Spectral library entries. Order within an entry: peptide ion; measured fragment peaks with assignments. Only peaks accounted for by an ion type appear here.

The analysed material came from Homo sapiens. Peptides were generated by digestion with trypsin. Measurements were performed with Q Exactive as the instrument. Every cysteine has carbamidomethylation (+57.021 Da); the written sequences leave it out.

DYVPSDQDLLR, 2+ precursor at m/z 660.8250
251.1028 / 9 <a2>,
279.0977 / 6 <b2>,
401.2856 / 2 <y3>,
472.2454 / 7 <y8²⁺>,
644.3729 / 8 <y5>,
759.4019 / 7 <y6>,
846.4313 / 20 <y7>,
925.4691 / 5 <y8-H2O>,
943.4838 / 100 <y8>
Estimated confidence: 99%